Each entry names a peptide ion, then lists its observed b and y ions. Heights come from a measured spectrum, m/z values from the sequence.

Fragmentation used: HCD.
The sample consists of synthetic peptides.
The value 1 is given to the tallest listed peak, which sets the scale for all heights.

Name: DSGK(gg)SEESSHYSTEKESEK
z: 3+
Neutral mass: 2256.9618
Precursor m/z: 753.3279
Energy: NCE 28
147.113|0.02 y1
203.066|0.06 b2
363.187|0.06 y3
502.226|0.16 b4
550.759|0.02 y9^2
579.737|0.06 b10^2
589.258|0.03 b5
619.288|0.04 y10^2
620.325|0.03 y5
662.804|0.02 y11^2
706.320|0.08 y12^2
718.300|0.05 b6
770.842|0.10 y13^2
835.363|0.16 y14^2
850.415|0.04 y7
878.879|1.00 y15^2
937.447|0.10 y8
948.398|0.03 b16^2
999.948|0.08 y16^2
1028.459|0.19 y17^2
1100.511|0.11 y9
//

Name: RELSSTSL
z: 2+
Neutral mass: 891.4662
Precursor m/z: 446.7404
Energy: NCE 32
132.102|1.00 y1
219.134|0.91 y2
243.637|0.08 b4^2
286.151|0.13 b2
287.153|0.02 b5^2
399.235|0.29 b3
486.267|0.43 b4
573.299|0.54 b5
674.347|0.71 b6
761.379|0.65 b7
//

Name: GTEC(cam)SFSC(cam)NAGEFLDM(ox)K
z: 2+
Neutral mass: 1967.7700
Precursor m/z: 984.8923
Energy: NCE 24
147.113|0.08 y1
159.076|0.06 b2
288.119|0.08 b3
294.148|0.53 y2
409.175|0.67 y3
448.150|0.16 b4
522.259|0.39 y4
535.182|0.11 b5
669.328|0.56 y5
682.250|0.13 b6
717.805|0.04 y12^2
761.321|0.02 y13^2
769.282|0.09 b7
798.370|0.13 y6
841.336|0.28 y14^2
855.392|0.68 y7
905.858|0.13 y15^2
926.429|0.32 y8
929.313|0.07 b8
1040.472|0.30 y9
1043.356|0.05 b9
1114.393|0.15 b10
1171.414|0.03 b11
1200.502|0.45 y10
1287.534|1.00 y11
1300.457|0.12 b12
1434.603|0.42 y12
1447.525|0.08 b13
1521.635|0.37 y13
1560.609|0.10 b14
1675.636|0.10 b15
1681.666|0.07 y14
1822.672|0.02 b16
//

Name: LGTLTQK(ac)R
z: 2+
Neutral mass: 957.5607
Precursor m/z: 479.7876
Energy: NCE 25
171.113|0.13 b2
175.119|0.08 y1
272.160|0.27 b3
287.669|0.02 y4^2
344.211|0.06 y5^2
345.224|0.08 y2
385.245|0.05 b4
394.735|0.17 y6^2
473.283|0.30 y3
486.292|0.02 b5
574.331|1.00 y4
687.415|0.35 y5
788.462|0.18 y6
845.484|0.35 y7
//

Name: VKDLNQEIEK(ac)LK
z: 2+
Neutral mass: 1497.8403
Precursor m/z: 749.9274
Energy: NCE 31
147.113|0.18 y1
228.171|0.31 b2
260.197|0.21 y2
343.198|0.31 b3
430.302|0.34 y3
456.282|0.11 b4
559.345|0.34 y4
570.325|0.07 b5
620.333|0.05 b10^2
672.429|0.29 y5
676.875|0.01 b11^2
698.383|0.06 b6
700.393|0.84 y11^2
801.472|0.35 y6
827.426|0.09 b7
929.530|0.27 y7
940.510|0.07 b8
1043.573|0.60 y8
1069.552|0.11 b9
1156.657|0.33 y9
1239.658|0.10 b10
1271.684|1.00 y10
1352.742|0.07 b11
1399.779|0.03 y11
//

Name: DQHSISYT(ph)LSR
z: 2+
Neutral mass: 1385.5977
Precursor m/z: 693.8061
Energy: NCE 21
175.119|0.18 y1
244.093|0.12 b2
262.151|0.11 y2
375.235|0.21 y3
381.152|0.52 b3
468.184|0.32 b4
572.263|1.00 y9^2
581.268|0.36 b5
636.293|0.89 y10^2
668.300|0.10 b6
719.312|0.13 y5
806.344|0.53 y6
919.428|0.20 y7
1006.461|0.43 y8
1143.519|0.12 y9
//

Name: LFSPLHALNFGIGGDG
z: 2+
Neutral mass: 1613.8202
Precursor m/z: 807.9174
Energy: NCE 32
191.066|1.00 y2
248.088|0.19 y3
261.160|0.54 b2
305.109|0.73 y4
348.192|0.20 b3
418.193|0.27 y5
445.245|0.04 b4
475.215|0.18 y6
599.324|0.10 b11^2
622.283|0.15 y7
655.866|0.03 b12^2
695.388|0.22 b6
766.425|0.46 b7
879.509|0.36 b8
993.552|0.39 b9
1057.506|0.06 y11
1140.620|0.23 b10
1197.641|0.83 b11
1267.643|0.07 y13
1310.726|0.25 b12
1354.675|0.12 y14
//

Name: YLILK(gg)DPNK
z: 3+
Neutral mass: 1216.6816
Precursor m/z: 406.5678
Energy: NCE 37
147.113|0.13 y1
261.156|0.27 y2
277.155|0.28 b2
358.208|1.00 y3
390.239|0.04 b3
473.235|0.20 y4
715.373|0.16 y5
828.457|0.13 y6
941.541|0.02 y7
//

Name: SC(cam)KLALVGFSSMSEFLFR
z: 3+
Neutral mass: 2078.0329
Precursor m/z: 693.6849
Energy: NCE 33
175.119|0.31 y1
245.128|0.05 b4^2
248.070|0.08 b2
322.187|0.27 y2
435.271|0.13 y3
489.249|0.08 b4
560.286|0.17 b5
582.340|0.38 y4
673.370|0.33 b6
684.836|0.12 b13^2
711.382|0.33 y5
772.439|0.24 b7
798.414|1.00 y6
829.460|0.33 b8
916.492|0.05 y16^2
929.455|0.42 y7
976.528|0.08 b9
1016.487|0.46 y8
1103.519|0.47 y9
1150.593|0.04 b11
1250.587|0.06 y10
1307.609|0.16 y11
//

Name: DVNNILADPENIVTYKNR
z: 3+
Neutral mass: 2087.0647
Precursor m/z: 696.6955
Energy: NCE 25
215.103|0.08 b2
289.162|0.01 y2
329.146|0.05 b3
417.257|0.01 y3
443.188|0.17 b4
556.273|0.20 b5
580.320|0.02 y4
617.333|0.39 y10^2
669.357|0.03 b6
674.846|0.19 y11^2
681.368|0.04 y5
710.365|0.40 y12^2
766.907|1.00 y13^2
780.436|0.05 y6
823.449|0.15 y14^2
880.471|0.07 y15^2
937.492|0.07 y16^2
1233.659|0.03 y10
//